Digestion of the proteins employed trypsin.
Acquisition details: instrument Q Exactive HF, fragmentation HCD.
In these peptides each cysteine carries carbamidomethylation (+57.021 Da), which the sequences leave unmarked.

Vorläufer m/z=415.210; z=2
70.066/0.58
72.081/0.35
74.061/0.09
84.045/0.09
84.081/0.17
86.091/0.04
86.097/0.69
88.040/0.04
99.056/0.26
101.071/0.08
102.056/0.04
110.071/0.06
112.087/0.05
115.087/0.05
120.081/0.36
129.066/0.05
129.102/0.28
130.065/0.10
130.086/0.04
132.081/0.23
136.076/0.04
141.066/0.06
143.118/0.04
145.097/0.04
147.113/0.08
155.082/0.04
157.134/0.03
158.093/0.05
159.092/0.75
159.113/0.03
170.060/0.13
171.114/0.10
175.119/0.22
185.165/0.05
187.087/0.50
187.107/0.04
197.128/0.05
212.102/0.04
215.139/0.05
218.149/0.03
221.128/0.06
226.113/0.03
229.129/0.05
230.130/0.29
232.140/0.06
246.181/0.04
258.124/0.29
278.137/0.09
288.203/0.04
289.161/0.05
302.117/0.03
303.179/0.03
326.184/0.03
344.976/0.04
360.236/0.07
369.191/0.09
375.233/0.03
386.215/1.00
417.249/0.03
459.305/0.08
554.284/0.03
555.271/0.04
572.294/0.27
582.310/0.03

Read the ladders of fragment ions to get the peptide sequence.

Precursor record: m/z 415.210 | charge 2+ | neutral mass 828.405 Da.

Take water plus a proton (19.018) as the start and read the y series from the C-terminus:
y1 175.119: +156.101 = R
y2 232.140: +57.021 = G
y3 289.161: +57.021 = G
y4 386.215: +97.054 = P
y5 572.294: +186.079 = W
MH+ minus the last y ion: 257.12 = a gap that could be A + W, or E + K, or E + Q

What the steps support is {257.12}WPGGR; they leave the rest open.

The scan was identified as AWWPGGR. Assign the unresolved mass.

The gap of 257.12 is AW, calculated 257.116.
Calculated mass 828.403 Da; observed 828.405 Da.

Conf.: secure, 99%
Peak annotations:
m/z 70.066: Imm-P
m/z 112.087: Imm-R-NH3
m/z 155.082: internal PG
m/z 158.093: y1-NH3
m/z 159.092: Imm-W
m/z 175.119: y1
m/z 212.102: internal PGG
m/z 230.130: a2
m/z 232.140: y2
m/z 258.124: b2
m/z 278.137: y5-NH3^2+
m/z 289.161: y3
m/z 369.191: y4-NH3
m/z 386.215: y4
m/z 555.271: y5-NH3
m/z 572.294: y5